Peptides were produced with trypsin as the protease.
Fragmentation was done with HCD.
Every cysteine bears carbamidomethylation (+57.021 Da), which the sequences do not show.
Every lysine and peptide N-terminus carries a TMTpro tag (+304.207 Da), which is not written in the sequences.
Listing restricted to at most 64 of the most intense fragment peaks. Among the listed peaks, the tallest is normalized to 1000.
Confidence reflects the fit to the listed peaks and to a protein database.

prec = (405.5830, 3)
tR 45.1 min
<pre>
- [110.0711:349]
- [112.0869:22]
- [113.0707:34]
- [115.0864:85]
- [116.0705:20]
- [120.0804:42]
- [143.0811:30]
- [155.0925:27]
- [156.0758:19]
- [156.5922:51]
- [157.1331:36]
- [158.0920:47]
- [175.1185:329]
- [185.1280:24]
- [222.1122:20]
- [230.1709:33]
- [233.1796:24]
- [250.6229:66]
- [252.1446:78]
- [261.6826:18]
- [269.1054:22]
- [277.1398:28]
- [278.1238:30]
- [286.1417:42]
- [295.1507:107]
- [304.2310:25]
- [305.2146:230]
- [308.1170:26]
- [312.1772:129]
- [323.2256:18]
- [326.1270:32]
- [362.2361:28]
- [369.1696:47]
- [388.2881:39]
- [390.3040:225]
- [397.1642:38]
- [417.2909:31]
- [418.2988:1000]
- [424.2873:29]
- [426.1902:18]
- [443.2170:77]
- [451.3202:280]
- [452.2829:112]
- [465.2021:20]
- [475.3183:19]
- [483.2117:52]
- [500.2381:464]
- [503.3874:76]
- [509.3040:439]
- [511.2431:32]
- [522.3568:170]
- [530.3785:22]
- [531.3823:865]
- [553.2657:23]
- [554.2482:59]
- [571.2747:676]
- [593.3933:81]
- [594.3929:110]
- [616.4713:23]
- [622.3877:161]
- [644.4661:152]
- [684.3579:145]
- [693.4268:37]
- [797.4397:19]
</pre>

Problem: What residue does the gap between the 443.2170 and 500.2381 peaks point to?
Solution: The step is 57.0211; glycine (G) has residue mass 57.0215 and matches it.

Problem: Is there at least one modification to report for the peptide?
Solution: No modification to report.

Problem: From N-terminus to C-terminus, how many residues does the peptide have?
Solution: It contains 8 residues.

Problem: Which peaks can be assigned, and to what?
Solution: 418.2988 = b_1; 531.3823 = b_2; 571.2747 = y_5; 500.2381 = y_4; 110.0711 = H immonium; 175.1185 = y_1; 305.2146 = cleaved tag; 390.3040 = a_1; 644.4661 = b_3; 684.3579 = y_6; 312.1772 = y_2; 295.1507 = y_2-NH3; 443.2170 = y_3; 503.3874 = a_2; 250.6229 = y_4²⁺; 554.2482 = y_5-NH3; 483.2117 = y_4-NH3; 156.5922 = y_2²⁺; 158.0920 = y_1-NH3; 286.1417 = y_5²⁺; 397.1642 = int AGMH; 157.1331 = int LA-CO; 326.1270 = int GMH; 185.1280 = int LA; 616.4713 = a_3; 269.1054 = int MH; 112.0869 = R-NH3 immonium; 222.1122 = y_3²⁺; 797.4397 = y_7; 426.1902 = y_3-NH3

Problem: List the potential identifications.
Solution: LLLAGMHR - high, 99%